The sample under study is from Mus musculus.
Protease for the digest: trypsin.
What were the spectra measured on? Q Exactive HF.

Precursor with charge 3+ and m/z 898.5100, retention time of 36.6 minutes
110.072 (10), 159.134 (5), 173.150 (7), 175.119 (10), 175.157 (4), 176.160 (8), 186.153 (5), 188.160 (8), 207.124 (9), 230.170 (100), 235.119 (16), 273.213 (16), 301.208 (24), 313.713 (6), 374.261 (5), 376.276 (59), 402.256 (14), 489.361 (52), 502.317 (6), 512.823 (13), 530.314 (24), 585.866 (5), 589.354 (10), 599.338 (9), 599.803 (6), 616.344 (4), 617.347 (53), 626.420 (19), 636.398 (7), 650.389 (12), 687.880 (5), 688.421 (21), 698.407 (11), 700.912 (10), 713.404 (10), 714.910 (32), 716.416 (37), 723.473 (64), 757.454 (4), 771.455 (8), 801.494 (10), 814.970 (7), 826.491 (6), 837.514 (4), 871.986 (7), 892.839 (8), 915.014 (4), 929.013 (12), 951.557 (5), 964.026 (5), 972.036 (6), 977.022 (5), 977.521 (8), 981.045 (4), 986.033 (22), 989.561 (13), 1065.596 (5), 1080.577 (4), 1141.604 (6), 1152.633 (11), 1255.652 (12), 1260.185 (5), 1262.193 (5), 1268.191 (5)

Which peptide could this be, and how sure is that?
(+229.16)-ATQSVPK(+229.16)EEISNNNPHLK(+229.16) (90%)

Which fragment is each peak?
immonium H 110.072
internal-PH-CO 207.124
intact tag 230.170
internal-PH 235.119
a1 273.213
b1 301.208
y3++ 313.713
a2 374.261
y1 376.276
b2 402.256
y2 489.361
a3 502.317
b3 530.314
b7++ 585.866
a4 589.354
b4-H2O 599.338
b4 617.347
y3 626.420
b8++ 650.389
a5 688.421
b5-H2O 698.407
internal-PK(+229.16)EE 713.404
b9++ 714.910
b5 716.416
y4 723.473
b10++ 771.455
b11++ 814.970
internal-PK(+229.16)EEI 826.491
y5 837.514
b12++ 871.986
prec-NH3+++ 892.839
b13++ 929.013
y6 951.557
b14-H2O++ 977.022
b14-NH3++ 977.521
y13-NH3++ 981.045
b14++ 986.033
y13++ 989.561
y7 1065.596
y8 1152.633

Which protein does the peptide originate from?
GrpE protein homolog 1, mitochondrial (Grpel1, Q99LP6), residues 121 to 138.

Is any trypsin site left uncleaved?
1, C-terminal to K7.

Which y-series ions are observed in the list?
y1, y2, y3, y4, y5, y6, y7, y8 and y13.